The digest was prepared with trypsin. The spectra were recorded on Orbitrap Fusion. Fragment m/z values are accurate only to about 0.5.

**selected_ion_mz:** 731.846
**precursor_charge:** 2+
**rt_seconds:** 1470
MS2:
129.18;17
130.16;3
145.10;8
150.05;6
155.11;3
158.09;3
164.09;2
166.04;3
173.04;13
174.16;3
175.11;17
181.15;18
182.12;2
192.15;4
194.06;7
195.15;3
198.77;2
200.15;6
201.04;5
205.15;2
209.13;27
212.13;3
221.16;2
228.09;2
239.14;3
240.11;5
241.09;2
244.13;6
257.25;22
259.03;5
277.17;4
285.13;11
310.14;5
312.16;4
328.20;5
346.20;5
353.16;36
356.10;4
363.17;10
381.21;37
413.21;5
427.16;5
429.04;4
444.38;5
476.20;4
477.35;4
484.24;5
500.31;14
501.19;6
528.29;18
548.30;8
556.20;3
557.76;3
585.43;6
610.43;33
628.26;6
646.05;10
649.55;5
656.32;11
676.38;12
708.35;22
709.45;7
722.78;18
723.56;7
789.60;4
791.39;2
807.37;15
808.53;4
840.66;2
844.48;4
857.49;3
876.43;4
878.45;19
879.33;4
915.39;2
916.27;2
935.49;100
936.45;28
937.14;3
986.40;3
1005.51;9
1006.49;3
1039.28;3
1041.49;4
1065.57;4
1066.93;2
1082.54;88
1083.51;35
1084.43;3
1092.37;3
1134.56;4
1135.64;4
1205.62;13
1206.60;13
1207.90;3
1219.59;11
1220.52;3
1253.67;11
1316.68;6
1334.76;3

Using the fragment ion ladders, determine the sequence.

Precursor record: m/z 731.846 | charge 2+ | neutral mass 1461.677 Da.

Starting from water plus a proton (19.018), the y series reads from the C-terminus:
y1 175.11: +156.09 = R
y? 477.35: +302.24 = a gap that this step does not resolve
y? 548.30: +70.95 = A
y? 708.35: +160.05 = C(+57.02)
y? 807.37: +99.02 = V
y? 878.45: +71.08 = A
y? 935.49: +57.04 = G
y? 1082.54: +147.05 = F
y? 1219.59: +137.05 = H
Intact peptide (MH+) less the final y ion: 243.09 = a gap consistent with D + K/Q, or E + N, or G + W, or R + S

b ladder from the N-terminus, baseline proton = 1.007:
b2 173.04: +172.03 = a gap consistent with A + T, or D + G
b3 244.13: +71.09 = A
b4 381.21: +137.08 = H
b5 528.29: +147.08 = F
b? 656.32: +128.03 = a gap consistent with K/Q, or A + G
b? 915.39: +259.07 = a gap consistent with C(+57.02) + V, or K/Q + M
b? 986.40: +71.01 = A

Combined: [172.03]AHFGAVC(cam)A[302.24]R. These steps give only the mass of each gap.

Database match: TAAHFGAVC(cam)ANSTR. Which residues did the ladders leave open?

The gap of 172.03 is TA, calculated 172.085.
The gap of 302.24 is NST, calculated 302.123.
Its calculated mass is 1461.678 Da, and the precursor gives 1461.677.

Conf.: 99%
Fragment matches: 145.10 = a2, 155.11 = b2-18, 158.09 = y1-17, 173.04 = b2, 175.11 = y1, 244.13 = b3, 346.20 = y3-17, 353.16 = a4, 363.17 = b4-18 or y3, 381.21 = b4, 477.35 = y4, 500.31 = a5, 528.29 = b5, 548.30 = y5, 610.43 = y11^2, 646.05 = y12^2, 656.32 = b7, 708.35 = y6, 709.45 = y6 13C, 722.78 = parent-18^2, 807.37 = y7, 808.53 = y7 13C, 878.45 = y8, 879.33 = y8 13C, 915.39 = b9, 935.49 = y9, 936.45 = y9 13C, 986.40 = b10, 1065.57 = y10-17, 1082.54 = y10, 1083.51 = y10 13C, 1219.59 = y11, 1220.52 = y11 13C